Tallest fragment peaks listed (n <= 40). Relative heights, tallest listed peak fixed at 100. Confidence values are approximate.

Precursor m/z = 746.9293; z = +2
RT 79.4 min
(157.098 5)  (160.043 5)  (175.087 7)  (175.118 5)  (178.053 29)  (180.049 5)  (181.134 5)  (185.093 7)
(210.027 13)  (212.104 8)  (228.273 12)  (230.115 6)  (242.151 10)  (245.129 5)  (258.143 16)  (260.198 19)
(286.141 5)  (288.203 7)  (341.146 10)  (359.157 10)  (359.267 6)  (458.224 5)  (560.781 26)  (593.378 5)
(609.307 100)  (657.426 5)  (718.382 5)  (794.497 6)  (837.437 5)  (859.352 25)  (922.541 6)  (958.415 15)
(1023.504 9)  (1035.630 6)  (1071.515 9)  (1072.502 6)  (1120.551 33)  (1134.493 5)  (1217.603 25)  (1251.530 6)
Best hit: [Carbamidomethyl]-ATEVIQHLNGLLK
Reliability: 70%
Not ruled out: none found
Observed mass: 1491.844 Da
Peaks accounted for: 560.781: b10^2 | 260.198: y2 | 359.157: b3 | 341.146: b3-H2O | 212.104: b2-H2O | 1035.630: y9 | 794.497: y7 | 230.115: b2 | 922.541: y8 | 657.426: y6 | 458.224: b4

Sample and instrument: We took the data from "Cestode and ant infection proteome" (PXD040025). Species: Temnothorax nylanderi. enzyme=trypsin. How were the spectra acquired? On Q Exactive HF, using HCD.